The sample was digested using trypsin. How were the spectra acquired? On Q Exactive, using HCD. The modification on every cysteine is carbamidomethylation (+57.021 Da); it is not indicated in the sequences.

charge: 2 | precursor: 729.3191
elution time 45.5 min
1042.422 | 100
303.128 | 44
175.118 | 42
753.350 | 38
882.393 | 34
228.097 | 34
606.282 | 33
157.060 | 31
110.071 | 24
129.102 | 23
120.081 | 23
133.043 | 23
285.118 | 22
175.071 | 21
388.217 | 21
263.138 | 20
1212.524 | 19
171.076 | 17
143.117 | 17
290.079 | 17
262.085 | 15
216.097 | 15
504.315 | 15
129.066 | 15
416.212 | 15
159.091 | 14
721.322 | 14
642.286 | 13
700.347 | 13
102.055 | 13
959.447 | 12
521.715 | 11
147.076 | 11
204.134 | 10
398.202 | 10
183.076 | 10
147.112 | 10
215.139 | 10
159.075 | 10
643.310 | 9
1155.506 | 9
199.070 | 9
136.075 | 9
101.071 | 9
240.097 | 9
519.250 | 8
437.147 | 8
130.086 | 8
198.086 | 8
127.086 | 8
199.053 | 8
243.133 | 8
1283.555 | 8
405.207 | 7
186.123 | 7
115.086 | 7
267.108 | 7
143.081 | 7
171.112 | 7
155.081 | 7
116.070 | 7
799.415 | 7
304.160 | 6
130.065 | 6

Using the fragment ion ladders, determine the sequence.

Taking the precursor at m/z 729.3191 with its charge of 2+, we get a neutral mass of 1456.624 Da.

y ladder, read from the C-terminal end, beginning with water plus a proton (19.018):
y1 175.118: +156.100 = R
y2 304.160: +129.042 = E
y3 405.207: +101.047 = T
y4 519.250: +114.043 = N
y5 606.282: +87.032 = S
y6 753.350: +147.068 = F
y7 882.393: +129.043 = E
y8 1042.422: +160.029 = C(+57.02)
y9 1155.506: +113.084 = L/I
y10 1212.524: +57.018 = G
y11 1283.555: +71.031 = A
Going from the last y ion to the whole peptide (MH+): 174.08 = a gap consistent with S + S

b series, reading in from the N-terminus, initial value a proton (1.007):
b2 175.071: +174.064 = a gap consistent with S + S
b? 303.128: +128.057 = maybe Q, or A + G; order not shown
b? 416.212: +113.084 = L/I

The steps fix {174.064}AGLCEFSNTER, where a mass stands for residues that they leave open. L stands for leucine or isoleucine, which have the same mass.

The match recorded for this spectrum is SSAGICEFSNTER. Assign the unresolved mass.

SS weighs 174.064, for the gap of 174.064.
Calculated mass 1456.625 Da; observed 1456.624 Da.

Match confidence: 99%
Labelled peaks:
| m/z | ion |
|---|---|
| 175.118 | y1 |
| 304.160 | y2 |
| 405.207 | y3 |
| 519.250 | y4 |
| 606.282 | y5 |
| 753.350 | y6 |
| 882.393 | y7 |
| 1042.422 | y8 |
| 521.715 | y8²⁺ |
| 1155.506 | y9 |
| 1212.524 | y10 |
| 1283.555 | y11 |
| 642.286 | y11²⁺ |
| 175.071 | b2 |
| 303.128 | b4 |
| 416.212 | b5 |
| 157.060 | b2-H2O |
| 228.097 | b3-H2O |
| 285.118 | b4-H2O |
| 398.202 | b5-H2O |
| 147.076 | a2 |
| 388.217 | a5 |
| 101.071 | internal AG-CO |
| 129.066 | internal AG |
| 143.117 | internal GI-CO |
| 159.075 | internal SA |
| 171.112 | internal GI |
| 198.086 | internal NT-H2O |
| 216.097 | internal NT |
| 262.085 | internal CE-CO |
| 290.079 | internal CE |
| 437.147 | internal CEF |
| 102.055 | Imm-E |
| 120.081 | Imm-F |
| 133.043 | Imm-C(cam) |